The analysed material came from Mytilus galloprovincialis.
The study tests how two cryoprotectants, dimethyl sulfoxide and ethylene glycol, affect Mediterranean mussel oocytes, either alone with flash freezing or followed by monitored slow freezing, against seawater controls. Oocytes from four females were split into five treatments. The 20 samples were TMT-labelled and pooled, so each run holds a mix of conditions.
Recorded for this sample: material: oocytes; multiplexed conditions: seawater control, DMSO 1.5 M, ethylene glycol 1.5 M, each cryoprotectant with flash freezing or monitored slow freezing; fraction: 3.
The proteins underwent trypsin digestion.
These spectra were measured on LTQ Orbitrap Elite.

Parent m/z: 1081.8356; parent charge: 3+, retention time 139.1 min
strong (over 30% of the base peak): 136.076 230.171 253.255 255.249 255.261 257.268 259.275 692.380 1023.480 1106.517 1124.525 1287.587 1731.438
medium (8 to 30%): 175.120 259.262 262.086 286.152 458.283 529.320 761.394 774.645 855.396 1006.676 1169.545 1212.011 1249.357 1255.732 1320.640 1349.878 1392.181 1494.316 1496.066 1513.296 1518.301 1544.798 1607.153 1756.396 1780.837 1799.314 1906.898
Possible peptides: {"(tmt)-LDAYSEDTYINM(ox)GDQLNSISTNSYQR": "probable"}
Error: -0.8 ppm; Backbone bonds with an ion: 9 of 25; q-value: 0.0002; Order not shown by the fragments: L1-D2, S5-D7, I10-L16, N17-I19, S20-Q25
Labelled peaks: 136.076 [imm(Y)]; 175.120 [y1]; 230.171 [tag ion]; 262.086 [int NM(ox)]; 286.152 [y2-17]; 458.283 [b2]; 529.320 [b3]; 692.380 [b4]; 761.394 [b5-18]; 855.396 [y7]; 1023.480 [b7]; 1106.517 [b8-18]; 1124.525 [b8]; 1169.545 [y10]; 1287.587 [b9]